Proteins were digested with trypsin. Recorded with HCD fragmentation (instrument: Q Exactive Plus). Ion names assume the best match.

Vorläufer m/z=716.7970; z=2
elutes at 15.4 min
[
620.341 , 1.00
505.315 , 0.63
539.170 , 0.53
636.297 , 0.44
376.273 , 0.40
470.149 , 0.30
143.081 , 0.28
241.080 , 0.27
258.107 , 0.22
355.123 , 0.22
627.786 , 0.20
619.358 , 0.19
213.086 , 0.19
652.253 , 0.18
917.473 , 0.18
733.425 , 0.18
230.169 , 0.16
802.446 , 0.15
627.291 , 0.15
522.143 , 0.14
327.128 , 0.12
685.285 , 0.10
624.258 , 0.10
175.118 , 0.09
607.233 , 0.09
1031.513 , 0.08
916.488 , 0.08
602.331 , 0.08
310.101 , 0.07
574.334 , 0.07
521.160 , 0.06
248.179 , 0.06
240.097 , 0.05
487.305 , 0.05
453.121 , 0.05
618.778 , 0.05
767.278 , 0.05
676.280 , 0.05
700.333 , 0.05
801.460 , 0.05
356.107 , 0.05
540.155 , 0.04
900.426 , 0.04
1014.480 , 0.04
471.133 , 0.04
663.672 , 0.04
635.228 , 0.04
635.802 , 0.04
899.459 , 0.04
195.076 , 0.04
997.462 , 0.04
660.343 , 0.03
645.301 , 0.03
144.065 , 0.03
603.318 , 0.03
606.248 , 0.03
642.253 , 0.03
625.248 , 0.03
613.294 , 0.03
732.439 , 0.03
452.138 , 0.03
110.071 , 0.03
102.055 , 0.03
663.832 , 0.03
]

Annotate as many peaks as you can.
y1 at 376.27; y2 at 505.32; y3 at 619.36; y4 at 732.44; y2-H2O at 487.31; y3-NH3 at 602.33; y5-H3PO4 at 801.46; y6-H3PO4 at 916.49; b2-CH4SO at 241.08; b3-CH4SO at 355.12; b4-CH4SO at 470.15; E immonium at 102.06; whole tag at 230.17

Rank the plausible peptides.
[Acetyl]-M[Oxidation]DNDS[Phospho]INEK[TMT6plex] [0.99]